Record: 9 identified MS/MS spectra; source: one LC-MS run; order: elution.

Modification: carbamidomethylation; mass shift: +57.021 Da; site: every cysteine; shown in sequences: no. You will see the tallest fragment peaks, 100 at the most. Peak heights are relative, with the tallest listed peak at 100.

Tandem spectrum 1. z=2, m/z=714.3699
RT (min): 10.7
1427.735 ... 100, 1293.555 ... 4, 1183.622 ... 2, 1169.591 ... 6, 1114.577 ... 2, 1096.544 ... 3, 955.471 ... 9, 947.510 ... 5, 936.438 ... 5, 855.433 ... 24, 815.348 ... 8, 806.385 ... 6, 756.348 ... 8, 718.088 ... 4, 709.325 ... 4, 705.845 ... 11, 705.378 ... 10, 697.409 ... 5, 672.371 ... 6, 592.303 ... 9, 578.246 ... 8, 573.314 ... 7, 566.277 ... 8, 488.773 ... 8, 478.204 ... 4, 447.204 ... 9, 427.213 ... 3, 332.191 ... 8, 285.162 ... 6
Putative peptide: LMTQVVHSEAANK
Match probability: 90%
Competing matches: none found
Peak labels: 332.191 y3+, 573.314 b5+, 592.303 y11++, 672.371 b6+, 705.378 precursor-H2O++, 705.845 precursor-NH3++, 855.433 y8+, 1096.544 b10+, 1183.622 y11+, 1427.735 precursor+

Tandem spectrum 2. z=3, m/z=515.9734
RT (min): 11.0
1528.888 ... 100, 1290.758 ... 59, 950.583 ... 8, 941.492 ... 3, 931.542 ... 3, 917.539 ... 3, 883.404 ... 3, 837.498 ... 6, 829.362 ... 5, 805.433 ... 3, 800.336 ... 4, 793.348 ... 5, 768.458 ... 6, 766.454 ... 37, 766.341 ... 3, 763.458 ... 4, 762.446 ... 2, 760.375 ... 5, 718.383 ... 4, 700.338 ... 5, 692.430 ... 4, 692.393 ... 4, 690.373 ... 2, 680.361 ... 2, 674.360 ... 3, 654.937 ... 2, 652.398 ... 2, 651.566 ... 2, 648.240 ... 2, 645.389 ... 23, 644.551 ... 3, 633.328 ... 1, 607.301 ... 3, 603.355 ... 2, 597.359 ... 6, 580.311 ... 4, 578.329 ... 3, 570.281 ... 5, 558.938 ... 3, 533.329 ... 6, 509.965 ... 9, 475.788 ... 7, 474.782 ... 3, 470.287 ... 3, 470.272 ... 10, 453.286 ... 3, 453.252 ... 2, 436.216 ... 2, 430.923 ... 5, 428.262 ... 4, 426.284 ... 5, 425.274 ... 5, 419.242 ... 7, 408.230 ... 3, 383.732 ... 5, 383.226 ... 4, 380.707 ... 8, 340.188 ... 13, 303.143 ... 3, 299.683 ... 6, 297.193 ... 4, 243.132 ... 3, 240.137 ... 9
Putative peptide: QKPELIAPAKPTPR
Match probability: 90%
Competing matches: none found
Peak labels: 240.137 b2-NH3+, 297.193 internal PAK, 299.683 y5++, 340.188 internal PEL, 383.732 y7++, 453.252 y4-NH3+, 470.272 y4+, 474.782 b9++, 475.788 y9++, 509.965 precursor-H2O+++, 578.329 b5-H2O+, 645.389 y12++, 692.393 b6-NH3+, 762.446 b7-H2O+, 766.454 y7+, 837.498 y8+, 931.542 b9-NH3+, 950.583 y9+

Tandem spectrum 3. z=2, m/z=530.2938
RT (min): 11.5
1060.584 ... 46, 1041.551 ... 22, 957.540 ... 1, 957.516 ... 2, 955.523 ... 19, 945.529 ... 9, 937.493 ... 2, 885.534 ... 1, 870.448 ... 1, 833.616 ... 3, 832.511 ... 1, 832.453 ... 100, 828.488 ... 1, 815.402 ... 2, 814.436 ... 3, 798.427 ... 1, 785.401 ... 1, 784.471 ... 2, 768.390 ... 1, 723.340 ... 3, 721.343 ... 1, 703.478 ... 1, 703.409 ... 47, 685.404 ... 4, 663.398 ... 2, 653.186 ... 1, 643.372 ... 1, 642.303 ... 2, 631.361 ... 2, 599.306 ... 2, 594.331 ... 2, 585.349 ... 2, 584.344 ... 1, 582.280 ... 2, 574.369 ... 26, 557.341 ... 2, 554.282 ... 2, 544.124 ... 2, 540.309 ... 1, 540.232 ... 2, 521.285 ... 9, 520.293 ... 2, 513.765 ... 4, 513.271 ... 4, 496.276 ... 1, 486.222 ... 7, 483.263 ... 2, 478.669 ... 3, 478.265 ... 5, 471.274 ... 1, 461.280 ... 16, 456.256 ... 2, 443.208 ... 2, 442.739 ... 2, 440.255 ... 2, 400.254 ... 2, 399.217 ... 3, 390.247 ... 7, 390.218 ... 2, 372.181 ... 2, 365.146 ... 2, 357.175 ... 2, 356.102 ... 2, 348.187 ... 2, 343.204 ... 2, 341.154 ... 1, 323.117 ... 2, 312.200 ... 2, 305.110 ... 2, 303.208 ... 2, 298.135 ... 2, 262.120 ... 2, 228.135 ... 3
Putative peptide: NLEELASKR
Match probability: 99%
Competing matches: none found
Peak labels: 228.135 b2+, 303.208 y2+, 343.204 y6-H2O++, 357.175 b3+, 390.247 y3+, 400.254 internal LASK, 461.280 y4+, 486.222 b4+, 521.285 precursor-H2O++, 557.341 y5-NH3+, 574.369 y5+, 582.280 b5-NH3+, 599.306 b5+, 685.404 y6-H2O+, 703.409 y6+, 814.436 y7-H2O+, 832.453 y7+, 945.529 y8+

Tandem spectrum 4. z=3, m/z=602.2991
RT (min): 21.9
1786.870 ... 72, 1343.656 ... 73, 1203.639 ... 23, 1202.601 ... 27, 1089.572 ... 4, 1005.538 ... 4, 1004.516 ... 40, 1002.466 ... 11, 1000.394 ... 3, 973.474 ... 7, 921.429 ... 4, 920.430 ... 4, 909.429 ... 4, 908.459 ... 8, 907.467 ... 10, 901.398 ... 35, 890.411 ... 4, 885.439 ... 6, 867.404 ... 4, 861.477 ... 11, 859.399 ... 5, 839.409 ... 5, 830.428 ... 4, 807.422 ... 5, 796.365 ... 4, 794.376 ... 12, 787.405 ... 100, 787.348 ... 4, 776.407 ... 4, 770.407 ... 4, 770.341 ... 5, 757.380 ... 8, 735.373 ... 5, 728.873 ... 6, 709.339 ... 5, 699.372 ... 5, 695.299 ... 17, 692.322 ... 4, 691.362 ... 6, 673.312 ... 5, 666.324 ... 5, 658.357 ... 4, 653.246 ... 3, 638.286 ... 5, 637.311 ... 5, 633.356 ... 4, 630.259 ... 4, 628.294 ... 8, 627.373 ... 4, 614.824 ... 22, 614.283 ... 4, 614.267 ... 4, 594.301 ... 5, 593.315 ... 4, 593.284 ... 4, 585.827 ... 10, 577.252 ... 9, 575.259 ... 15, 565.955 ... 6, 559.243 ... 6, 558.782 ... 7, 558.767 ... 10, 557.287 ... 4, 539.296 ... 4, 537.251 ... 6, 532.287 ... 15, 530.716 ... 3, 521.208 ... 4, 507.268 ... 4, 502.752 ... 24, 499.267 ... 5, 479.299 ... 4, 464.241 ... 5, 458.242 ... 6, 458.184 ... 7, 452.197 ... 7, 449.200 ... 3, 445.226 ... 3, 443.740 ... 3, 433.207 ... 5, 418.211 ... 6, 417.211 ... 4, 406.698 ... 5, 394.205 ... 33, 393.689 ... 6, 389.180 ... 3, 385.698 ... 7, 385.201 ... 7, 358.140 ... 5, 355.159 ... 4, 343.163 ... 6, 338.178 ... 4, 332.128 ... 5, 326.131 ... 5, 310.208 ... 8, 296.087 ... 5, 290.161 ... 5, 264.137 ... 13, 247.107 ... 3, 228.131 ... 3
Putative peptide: QYGLDINDVPGTGKDGR
Match probability: 90%
Competing matches: none found
Peak labels: 264.137 a2+, 332.128 b3-NH3+, 343.163 internal DIN, 385.201 y8-H2O++, 385.698 y8-NH3++, 394.205 y8++, 443.740 y9++, 449.200 internal YGLD, 458.242 y4-NH3+, 532.287 y5+, 559.243 b5-H2O+, 577.252 b5+, 614.824 y12++, 673.312 b6-NH3+, 728.873 y14++, 757.380 y15++, 787.348 b7-NH3+, 787.405 y8+, 901.398 b8-H2O+, 1343.656 y13+

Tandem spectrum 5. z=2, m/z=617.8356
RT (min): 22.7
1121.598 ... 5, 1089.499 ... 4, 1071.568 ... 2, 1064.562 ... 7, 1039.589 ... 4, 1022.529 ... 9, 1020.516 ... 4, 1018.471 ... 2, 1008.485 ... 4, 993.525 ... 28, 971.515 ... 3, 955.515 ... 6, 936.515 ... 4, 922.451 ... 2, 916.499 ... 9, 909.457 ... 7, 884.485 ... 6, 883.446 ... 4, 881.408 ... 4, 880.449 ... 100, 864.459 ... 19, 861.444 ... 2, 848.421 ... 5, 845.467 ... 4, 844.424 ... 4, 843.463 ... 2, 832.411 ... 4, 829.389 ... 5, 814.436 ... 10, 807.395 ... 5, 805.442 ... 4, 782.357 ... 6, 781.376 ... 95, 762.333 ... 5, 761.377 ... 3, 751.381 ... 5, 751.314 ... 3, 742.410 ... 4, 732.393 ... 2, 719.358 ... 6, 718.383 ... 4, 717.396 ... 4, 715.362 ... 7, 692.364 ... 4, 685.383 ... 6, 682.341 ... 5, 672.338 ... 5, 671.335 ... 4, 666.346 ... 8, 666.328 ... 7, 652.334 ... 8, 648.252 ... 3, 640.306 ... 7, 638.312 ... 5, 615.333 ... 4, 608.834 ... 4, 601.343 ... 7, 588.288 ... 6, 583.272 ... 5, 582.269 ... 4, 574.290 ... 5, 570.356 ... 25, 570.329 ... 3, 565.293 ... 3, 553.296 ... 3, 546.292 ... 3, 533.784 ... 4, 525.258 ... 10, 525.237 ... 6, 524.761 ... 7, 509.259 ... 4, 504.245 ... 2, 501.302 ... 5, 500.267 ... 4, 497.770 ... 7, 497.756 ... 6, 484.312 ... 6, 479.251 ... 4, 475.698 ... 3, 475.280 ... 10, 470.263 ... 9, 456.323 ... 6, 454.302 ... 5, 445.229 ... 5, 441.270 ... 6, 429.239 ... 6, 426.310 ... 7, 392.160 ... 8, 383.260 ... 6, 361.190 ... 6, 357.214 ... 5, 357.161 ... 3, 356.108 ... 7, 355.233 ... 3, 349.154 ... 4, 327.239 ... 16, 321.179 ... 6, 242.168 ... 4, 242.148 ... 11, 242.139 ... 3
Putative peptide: LGALVDTM[+15.9949]SALK
Match probability: 99%
Competing matches: none found
Peak labels: 242.148 b3+, 327.239 a4+, 355.233 b4+, 454.302 b5+, 501.302 y5-CH4SO+, 565.293 y5+, 608.834 precursor-H2O++, 666.346 y6+, 781.376 y7+, 880.449 y8+, 993.525 y9+, 1064.562 y10+, 1121.598 y11+

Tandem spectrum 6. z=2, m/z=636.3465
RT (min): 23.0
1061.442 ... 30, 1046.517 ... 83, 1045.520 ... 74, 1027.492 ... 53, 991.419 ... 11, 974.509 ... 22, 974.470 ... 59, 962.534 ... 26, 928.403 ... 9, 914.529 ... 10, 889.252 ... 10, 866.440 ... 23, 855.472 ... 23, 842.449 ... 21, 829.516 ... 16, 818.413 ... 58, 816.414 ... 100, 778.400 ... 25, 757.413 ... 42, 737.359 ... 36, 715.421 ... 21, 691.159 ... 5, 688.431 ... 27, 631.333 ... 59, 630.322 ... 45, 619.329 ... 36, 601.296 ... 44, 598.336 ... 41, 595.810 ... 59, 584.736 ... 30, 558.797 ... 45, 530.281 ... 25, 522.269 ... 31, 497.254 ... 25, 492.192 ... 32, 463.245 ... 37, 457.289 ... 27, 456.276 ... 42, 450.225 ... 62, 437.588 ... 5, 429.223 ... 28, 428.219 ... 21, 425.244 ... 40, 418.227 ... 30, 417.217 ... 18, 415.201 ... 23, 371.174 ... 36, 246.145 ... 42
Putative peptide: ILAGTWNVGQGR
Match probability: 90%
Competing matches: none found
Peak labels: 417.217 y4+, 450.225 y8-H2O++, 456.276 b5+, 630.322 y6+, 816.414 y7+, 855.472 b8+, 974.470 y9+, 1027.492 y10-H2O+, 1045.520 y10+, 1046.517 y10+ isotope

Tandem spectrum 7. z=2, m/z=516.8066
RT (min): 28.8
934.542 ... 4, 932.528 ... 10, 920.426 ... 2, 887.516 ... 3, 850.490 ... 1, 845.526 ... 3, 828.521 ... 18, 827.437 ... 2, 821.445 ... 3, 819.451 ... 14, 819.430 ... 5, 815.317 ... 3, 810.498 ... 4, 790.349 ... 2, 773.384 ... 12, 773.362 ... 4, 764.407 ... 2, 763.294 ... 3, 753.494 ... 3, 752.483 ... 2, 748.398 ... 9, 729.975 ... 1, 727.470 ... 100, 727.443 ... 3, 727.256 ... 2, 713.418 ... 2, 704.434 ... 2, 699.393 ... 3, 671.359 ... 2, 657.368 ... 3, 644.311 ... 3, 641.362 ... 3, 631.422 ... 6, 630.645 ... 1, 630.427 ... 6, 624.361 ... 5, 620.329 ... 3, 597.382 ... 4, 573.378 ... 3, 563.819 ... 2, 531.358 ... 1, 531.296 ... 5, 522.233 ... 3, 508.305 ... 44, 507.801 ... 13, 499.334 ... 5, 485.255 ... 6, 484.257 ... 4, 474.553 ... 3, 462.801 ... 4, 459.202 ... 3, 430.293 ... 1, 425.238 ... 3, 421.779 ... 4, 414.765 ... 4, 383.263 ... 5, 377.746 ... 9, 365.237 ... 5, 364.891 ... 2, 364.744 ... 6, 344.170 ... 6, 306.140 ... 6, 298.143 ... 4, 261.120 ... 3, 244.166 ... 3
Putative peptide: GFTPVTLAVK
Match probability: 90%
Competing matches: none found
Peak labels: 306.140 b3+, 414.765 y8++, 484.257 b5-H2O+, 507.801 precursor-H2O++, 531.358 y5+, 630.427 y6+, 727.470 y7+, 810.498 y8-H2O+, 828.521 y8+

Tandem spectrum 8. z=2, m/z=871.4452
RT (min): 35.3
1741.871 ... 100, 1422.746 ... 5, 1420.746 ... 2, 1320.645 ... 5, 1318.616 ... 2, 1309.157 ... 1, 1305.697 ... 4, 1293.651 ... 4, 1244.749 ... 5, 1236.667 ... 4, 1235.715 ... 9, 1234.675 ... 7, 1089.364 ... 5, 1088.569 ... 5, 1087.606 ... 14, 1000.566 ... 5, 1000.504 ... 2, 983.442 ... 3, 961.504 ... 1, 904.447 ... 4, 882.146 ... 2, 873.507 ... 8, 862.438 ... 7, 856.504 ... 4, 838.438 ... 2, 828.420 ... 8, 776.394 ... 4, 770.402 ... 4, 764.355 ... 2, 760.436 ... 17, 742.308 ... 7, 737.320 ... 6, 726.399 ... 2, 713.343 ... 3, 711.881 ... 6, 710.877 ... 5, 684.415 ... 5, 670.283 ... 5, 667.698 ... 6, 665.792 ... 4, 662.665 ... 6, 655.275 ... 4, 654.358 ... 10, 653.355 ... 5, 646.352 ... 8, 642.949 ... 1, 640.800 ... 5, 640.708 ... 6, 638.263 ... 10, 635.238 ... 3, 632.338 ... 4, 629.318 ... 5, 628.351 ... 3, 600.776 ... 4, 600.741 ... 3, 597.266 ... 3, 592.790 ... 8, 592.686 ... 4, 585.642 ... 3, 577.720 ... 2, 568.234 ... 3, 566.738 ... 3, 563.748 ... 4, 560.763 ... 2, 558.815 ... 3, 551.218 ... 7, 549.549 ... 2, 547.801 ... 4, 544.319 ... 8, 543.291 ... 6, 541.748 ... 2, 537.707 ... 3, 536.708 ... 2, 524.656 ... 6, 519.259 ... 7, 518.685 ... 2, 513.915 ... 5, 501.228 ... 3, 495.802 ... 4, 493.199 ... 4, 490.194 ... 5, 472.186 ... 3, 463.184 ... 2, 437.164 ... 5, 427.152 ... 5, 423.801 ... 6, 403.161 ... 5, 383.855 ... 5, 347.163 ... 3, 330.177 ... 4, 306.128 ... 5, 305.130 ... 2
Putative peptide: SSFDAFSQILKNEGAK
Match probability: 90%
Competing matches: none found
Peak labels: 437.164 b4+, 490.194 b5-H2O+, 501.228 y5-NH3+, 544.319 y10++, 628.351 y6-H2O+, 629.318 y6-NH3+, 646.352 y6+, 653.355 y12++, 655.275 b6+, 710.877 y13++, 742.308 b7+, 862.438 precursor-H2O++, 983.442 b9+, 1000.566 y9+, 1087.606 y10+, 1234.675 y11+, 1305.697 y12+, 1320.645 b12-H2O+, 1420.746 y13+, 1741.871 precursor+

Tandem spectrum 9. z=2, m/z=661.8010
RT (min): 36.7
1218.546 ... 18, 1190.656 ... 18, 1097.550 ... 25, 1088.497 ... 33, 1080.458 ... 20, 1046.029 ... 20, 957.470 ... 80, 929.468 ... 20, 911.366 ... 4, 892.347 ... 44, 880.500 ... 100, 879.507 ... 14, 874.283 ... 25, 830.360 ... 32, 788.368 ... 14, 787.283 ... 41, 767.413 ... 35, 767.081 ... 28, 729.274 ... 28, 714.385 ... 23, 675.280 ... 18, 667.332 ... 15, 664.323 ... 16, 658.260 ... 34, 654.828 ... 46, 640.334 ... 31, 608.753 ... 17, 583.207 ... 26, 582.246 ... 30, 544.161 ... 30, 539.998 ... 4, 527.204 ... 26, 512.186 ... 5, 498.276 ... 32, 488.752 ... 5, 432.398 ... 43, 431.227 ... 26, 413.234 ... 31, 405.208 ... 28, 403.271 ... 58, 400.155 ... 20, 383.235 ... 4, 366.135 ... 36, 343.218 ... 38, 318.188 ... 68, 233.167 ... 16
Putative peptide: IFGLPGEDQMES
Match probability: 90%
Competing matches: none found
Peak labels: 233.167 a2+, 366.135 y3+, 714.385 b7+, 892.347 y8+, 957.470 b9+

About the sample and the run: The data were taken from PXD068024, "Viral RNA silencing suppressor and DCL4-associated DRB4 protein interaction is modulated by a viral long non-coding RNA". Sample origin: Nicotiana benthamiana. Experimental condition: material: leaf; treatment: TurboID-EYFP-p14 (bait); extract: streptavidin enrichment of biotinylated proteins; dose: 200 µM biotin; time: 40 h post-infiltration plus 6 h biotin; method: timsTOF Pro 2, DDA. Digestion of the proteins employed trypsin.